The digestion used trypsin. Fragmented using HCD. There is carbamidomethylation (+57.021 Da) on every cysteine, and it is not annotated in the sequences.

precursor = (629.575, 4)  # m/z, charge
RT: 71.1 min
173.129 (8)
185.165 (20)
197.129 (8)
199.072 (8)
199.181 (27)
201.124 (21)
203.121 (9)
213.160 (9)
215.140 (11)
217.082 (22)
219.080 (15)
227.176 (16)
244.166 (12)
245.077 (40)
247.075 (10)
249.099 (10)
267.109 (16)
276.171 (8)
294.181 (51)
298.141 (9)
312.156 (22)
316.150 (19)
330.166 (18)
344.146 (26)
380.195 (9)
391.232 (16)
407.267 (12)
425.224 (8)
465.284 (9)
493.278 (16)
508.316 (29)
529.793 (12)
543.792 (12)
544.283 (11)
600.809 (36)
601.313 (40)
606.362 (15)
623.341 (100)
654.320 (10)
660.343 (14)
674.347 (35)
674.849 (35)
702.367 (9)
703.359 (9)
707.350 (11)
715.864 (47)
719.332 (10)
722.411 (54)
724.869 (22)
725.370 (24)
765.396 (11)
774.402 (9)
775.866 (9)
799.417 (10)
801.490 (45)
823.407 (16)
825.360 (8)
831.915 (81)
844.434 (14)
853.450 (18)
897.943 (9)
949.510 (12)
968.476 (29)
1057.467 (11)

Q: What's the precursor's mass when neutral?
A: Neutral mass = 4 × (m/z − 1.00728) = 2514.271 Da.

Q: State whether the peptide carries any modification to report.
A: No, none to report.

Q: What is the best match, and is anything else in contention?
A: ILEHLTQNHNFTVDMVDTLFK
ID confidence: 0.99

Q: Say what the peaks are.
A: {"TV-CO internal": 173.129, "LT-H2O internal": 197.129, "DT-H2O internal": 199.072, "a2": 199.181, "TV internal": 201.124, "LT internal": 215.140, "DT internal": 217.082, "DM-CO internal": 219.080, "b2": 227.176, "DM internal": 247.075, "EH-H2O internal": 249.099, "EH internal": 267.109, "y2-H2O": 276.171, "y2": 294.181, "TVD-H2O internal": 298.141, "DTL-H2O internal": 312.156, "TVD internal": 316.150, "DTL internal": 330.166, "LEH internal": 380.195, "y3": 407.267, "a4": 465.284, "b4": 493.278, "y4": 508.316, "b9 2+": 543.792, "b10 2+": 600.809, "b10 2+ isotope": 601.313, "b5": 606.362, "y5": 623.341, "b11 2+": 674.347, "b11 2+ isotope": 674.849, "b12-H2O 2+": 715.864, "y6": 722.411, "b12 2+": 724.869, "b12 2+ isotope": 725.370, "b13-H2O 2+": 765.396, "b13 2+": 774.402, "b14-NH3 2+": 823.407, "b14 2+": 831.915, "y7": 853.450, "b8": 949.510, "y8": 968.476}

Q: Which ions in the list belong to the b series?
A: b2, b4, b5, b8, b9, b10, b11, b12, b13 and b14.

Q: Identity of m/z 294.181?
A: m/z 294.181 corresponds to y2, i.e. the last 2 residues (FK), charge 1+.

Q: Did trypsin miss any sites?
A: It has none.

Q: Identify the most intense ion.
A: The peak at m/z 623.341 is assigned to y5, which represents the last 5 residues (DTLFK), charge 1+.